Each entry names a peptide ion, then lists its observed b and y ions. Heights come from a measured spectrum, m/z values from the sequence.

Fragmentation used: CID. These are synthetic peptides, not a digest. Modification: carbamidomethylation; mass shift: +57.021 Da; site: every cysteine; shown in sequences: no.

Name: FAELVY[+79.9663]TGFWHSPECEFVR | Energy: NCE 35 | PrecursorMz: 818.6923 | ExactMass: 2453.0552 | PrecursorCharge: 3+
> 348.155 0.080 = b3
> 461.239 0.080 = b4
> 512.232 0.020 = y8^2
> 560.308 0.080 = b5
> 580.761 0.050 = y9^2
> 673.801 0.050 = y10^2
> 710.329 0.010 = y5
> 716.310 0.030 = b11^2
> 747.335 0.100 = y11^2
> 759.826 0.020 = b12^2
> 775.846 0.080 = y12^2
> 803.338 0.070 = b6
> 808.353 0.010 = b13^2
> 826.370 0.070 = y13^2
> 904.385 0.020 = b7
> 936.424 0.050 = y7
> 947.885 1.000 = y14^2
> 961.407 0.020 = b8
> 997.419 0.800 = y15^2
> 1023.456 0.040 = y8
> 1053.961 0.490 = y16^2
> 1108.475 0.020 = b9
> 1118.482 0.270 = y17^2
> 1140.479 0.020 = b18^2
> 1154.001 0.050 = y18^2
> 1160.515 0.010 = y9

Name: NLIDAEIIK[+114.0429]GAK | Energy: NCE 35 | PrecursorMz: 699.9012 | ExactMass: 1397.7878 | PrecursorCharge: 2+
> 228.134 0.130 = b2
> 275.171 0.230 = y3
> 341.218 0.320 = b3
> 456.245 0.070 = b4
> 472.282 0.020 = y8^2
> 517.309 0.400 = y4
> 527.282 0.060 = b5
> 529.796 0.040 = y9^2
> 586.338 0.570 = y10^2
> 626.848 0.020 = b11^2
> 630.393 0.370 = y5
> 642.880 0.310 = y11^2
> 656.325 0.130 = b6
> 743.477 0.270 = y6
> 769.409 0.200 = b7
> 872.520 0.300 = y7
> 882.493 0.200 = b8
> 943.557 0.330 = y8
> 1058.584 1.000 = y9
> 1124.631 0.200 = b9
> 1171.668 0.440 = y10
> 1181.652 0.010 = b10
> 1252.690 0.180 = b11

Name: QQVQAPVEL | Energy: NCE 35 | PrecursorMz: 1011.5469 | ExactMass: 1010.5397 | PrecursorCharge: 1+
> 356.193 0.043 = b3
> 457.266 1.000 = y4
> 484.251 0.116 = b4
> 528.303 0.348 = y5
> 555.289 0.797 = b5
> 652.341 0.029 = b6
> 656.361 0.290 = y6
> 751.410 0.290 = b7
> 755.430 0.217 = y7
> 880.452 0.696 = b8
> 883.488 0.014 = y8

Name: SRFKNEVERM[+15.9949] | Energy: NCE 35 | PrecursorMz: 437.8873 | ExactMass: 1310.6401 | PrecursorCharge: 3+
> 166.053 0.071 = y1
> 226.102 0.071 = y3^2
> 244.140 0.357 = b2
> 317.177 0.428 = b5^2
> 322.154 0.286 = y2
> 381.698 0.500 = b6^2
> 391.209 0.143 = b3
> 397.179 0.071 = y6^2
> 431.233 0.643 = b7^2
> 451.197 1.000 = y3
> 519.304 0.714 = b4
> 534.761 0.071 = y8^2
> 550.265 0.929 = y4
> 573.804 0.357 = b9^2
> 679.308 0.357 = y5
> 793.351 0.071 = y6

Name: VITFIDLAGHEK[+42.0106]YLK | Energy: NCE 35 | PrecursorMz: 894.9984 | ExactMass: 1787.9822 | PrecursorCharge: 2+
> 260.197 0.030 = y2
> 314.207 0.030 = b3
> 423.260 0.110 = y3
> 458.748 0.060 = y7^2
> 461.276 0.090 = b4
> 494.267 0.030 = y8^2
> 534.298 0.020 = b10^2
> 550.809 0.020 = y9^2
> 574.360 0.070 = b5
> 593.366 0.170 = y4
> 608.322 0.050 = y10^2
> 664.864 0.120 = y11^2
> 683.872 0.050 = b12^2
> 689.387 0.260 = b6
> 722.408 0.210 = y5
> 738.398 0.210 = y12^2
> 765.404 0.080 = b13^2
> 788.922 0.690 = y13^2
> 802.471 0.110 = b7
> 821.946 0.090 = b14^2
> 845.464 0.110 = y14^2
> 859.467 0.310 = y6
> 873.508 0.250 = b8
> 916.489 1.000 = y7
> 930.529 0.050 = b9
> 987.526 0.760 = y8
> 1067.588 0.110 = b10
> 1100.610 0.450 = y9
> 1196.631 0.160 = b11
> 1215.637 0.710 = y10
> 1328.721 0.270 = y11
> 1366.737 0.200 = b12
> 1475.789 0.050 = y12
> 1529.800 0.180 = b13
> 1576.837 0.120 = y13
> 1642.884 0.180 = b14

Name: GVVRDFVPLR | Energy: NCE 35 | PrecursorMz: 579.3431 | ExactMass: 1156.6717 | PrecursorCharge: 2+
> 175.119 0.160 = y1
> 256.166 0.030 = b3
> 288.203 0.020 = y2
> 373.713 0.040 = y6^2
> 385.256 0.460 = y3
> 387.219 0.010 = b7^2
> 412.267 0.130 = b4
> 435.745 0.060 = b8^2
> 451.764 0.040 = y7^2
> 484.324 0.160 = y4
> 492.287 0.030 = b9^2
> 501.298 0.080 = y8^2
> 527.294 0.740 = b5
> 550.832 0.070 = y9^2
> 631.393 1.000 = y5
> 674.362 0.110 = b6
> 746.420 0.520 = y6
> 773.430 0.870 = b7
> 870.483 0.020 = b8
> 983.567 0.660 = b9
> 1001.589 0.100 = y8

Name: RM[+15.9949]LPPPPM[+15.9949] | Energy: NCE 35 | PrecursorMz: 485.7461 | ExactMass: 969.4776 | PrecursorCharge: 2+
> 166.053 0.020 = y1
> 257.644 0.110 = b4^2
> 263.106 0.260 = y2
> 304.144 0.040 = b2
> 306.170 0.310 = b5^2
> 354.697 0.380 = b6^2
> 360.159 0.340 = y3
> 403.223 0.330 = b7^2
> 417.228 1.000 = b3
> 457.212 0.250 = y4
> 514.281 0.210 = b4
> 554.264 0.860 = y5
> 611.333 0.270 = b5
> 667.348 0.040 = y6
> 708.386 0.250 = b6

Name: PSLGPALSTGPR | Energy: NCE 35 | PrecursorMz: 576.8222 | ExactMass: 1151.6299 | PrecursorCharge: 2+
> 175.119 0.020 = y1
> 185.092 0.080 = b2
> 272.172 0.020 = y2
> 298.176 0.080 = b3
> 329.193 0.080 = y3
> 355.198 0.170 = b4
> 399.727 0.190 = y8^2
> 428.238 0.080 = y9^2
> 430.241 0.120 = y4
> 452.250 0.050 = b5
> 484.780 0.180 = y10^2
> 517.273 0.360 = y5
> 523.287 0.060 = b6
> 528.296 0.070 = y11^2
> 630.357 0.140 = y6
> 636.372 0.110 = b7
> 701.394 0.040 = y7
> 723.404 0.030 = b8
> 798.447 1.000 = y8
> 824.451 0.030 = b9
> 855.468 0.960 = y9
> 881.473 0.020 = b10
> 968.552 0.420 = y10
> 978.525 0.010 = b11
> 1055.584 0.140 = y11

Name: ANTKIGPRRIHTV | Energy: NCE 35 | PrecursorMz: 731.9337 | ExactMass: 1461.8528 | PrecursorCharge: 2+
> 287.135 0.020 = b3
> 356.193 0.030 = y3
> 468.280 0.010 = y8^2
> 524.822 0.030 = y9^2
> 528.314 0.100 = b5
> 554.341 0.020 = b10^2
> 585.336 0.010 = b6
> 588.870 0.050 = y10^2
> 622.870 0.190 = b11^2
> 625.378 0.070 = y5
> 639.394 0.050 = y11^2
> 673.394 0.210 = b12^2
> 682.388 1.000 = b7
> 696.415 0.050 = y12^2
> 838.489 0.030 = b8
> 935.553 0.060 = y8
> 994.590 0.020 = b9
> 1048.637 0.020 = y9

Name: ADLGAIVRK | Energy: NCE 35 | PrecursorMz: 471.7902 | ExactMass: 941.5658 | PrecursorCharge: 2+
> 147.113 0.010 = y1
> 187.071 0.020 = b2
> 293.705 0.020 = y5^2
> 300.155 0.020 = b3
> 303.214 0.040 = y2
> 322.216 0.070 = y6^2
> 357.177 0.040 = b4
> 378.758 1.000 = y7^2
> 398.737 0.010 = b8^2
> 402.282 0.120 = y3
> 428.214 0.070 = b5
> 436.272 0.080 = y8^2
> 515.366 0.170 = y4
> 541.298 0.040 = b6
> 586.404 0.100 = y5
> 643.425 0.270 = y6
> 756.509 0.030 = y7
> 796.468 0.040 = b8

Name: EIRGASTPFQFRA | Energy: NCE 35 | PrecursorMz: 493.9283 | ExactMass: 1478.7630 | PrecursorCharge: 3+
> 246.156 0.020 = y2
> 261.145 0.040 = y4^2
> 307.666 0.020 = b6^2
> 358.190 0.050 = b7^2
> 383.206 1.000 = y6^2
> 393.224 0.240 = y3
> 399.235 0.020 = b3
> 406.717 0.100 = b8^2
> 433.730 0.070 = y7^2
> 456.257 0.030 = b4
> 477.246 0.040 = y8^2
> 480.251 0.190 = b9^2
> 512.764 0.020 = y9^2
> 521.283 0.390 = y4
> 527.294 0.030 = b5
> 544.280 0.210 = b10^2
> 614.326 0.050 = b6
> 617.814 0.050 = b11^2
> 619.325 0.020 = y11^2
> 668.352 0.120 = y5
> 695.865 0.110 = b12^2
> 715.373 0.570 = b7
> 765.404 0.180 = y6
> 866.452 0.020 = y7
> 959.495 0.020 = b9